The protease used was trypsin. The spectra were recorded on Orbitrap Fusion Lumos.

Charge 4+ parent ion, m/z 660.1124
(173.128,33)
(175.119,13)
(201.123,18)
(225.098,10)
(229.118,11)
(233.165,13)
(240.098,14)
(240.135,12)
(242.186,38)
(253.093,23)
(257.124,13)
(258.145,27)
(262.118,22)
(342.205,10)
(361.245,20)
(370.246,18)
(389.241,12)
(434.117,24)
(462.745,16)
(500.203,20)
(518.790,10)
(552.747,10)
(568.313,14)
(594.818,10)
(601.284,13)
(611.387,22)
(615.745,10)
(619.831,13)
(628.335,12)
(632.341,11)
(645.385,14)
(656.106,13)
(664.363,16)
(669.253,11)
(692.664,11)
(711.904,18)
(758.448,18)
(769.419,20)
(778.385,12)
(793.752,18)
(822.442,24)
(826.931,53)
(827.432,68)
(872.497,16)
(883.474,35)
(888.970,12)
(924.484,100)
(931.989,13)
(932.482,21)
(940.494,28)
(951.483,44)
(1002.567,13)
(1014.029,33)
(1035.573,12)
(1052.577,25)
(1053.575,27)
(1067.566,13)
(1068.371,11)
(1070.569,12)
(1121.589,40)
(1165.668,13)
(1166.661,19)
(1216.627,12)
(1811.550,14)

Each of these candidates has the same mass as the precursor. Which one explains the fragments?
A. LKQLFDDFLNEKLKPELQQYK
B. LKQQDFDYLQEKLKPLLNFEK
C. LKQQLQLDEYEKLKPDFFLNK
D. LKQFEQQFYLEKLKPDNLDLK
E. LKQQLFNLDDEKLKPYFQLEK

LKQQLFNLDDEKLKPYFQLEK, candidate E. The number of matched b and y ions is 2 for A, 3 for B, 5 for C, 2 for D and 19 for E.

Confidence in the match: 0.99
Interpreted peaks: 924.484 y7, 827.432 y6, 826.931 y13²⁺, 242.186 b2, 883.474 y14²⁺, 1014.029 y16²⁺, 940.494 y15²⁺, 1053.575 y8 iso1, 258.145 y2-H2O, 1052.577 y8, 262.118 int(FN), 611.387 b5, 932.482 y15-NH3²⁺ iso1, 769.419 y12²⁺, 758.448 b6, 711.904 y11²⁺, 370.246 b3, 201.123 int(LD-CO), 462.745 y7²⁺, 872.497 b7, 664.363 y5, 931.989 y15-NH3²⁺, 1165.668 y9, 257.124 int(QQ), 1070.569 y17²⁺, 389.241 y3, 229.118 int(LD)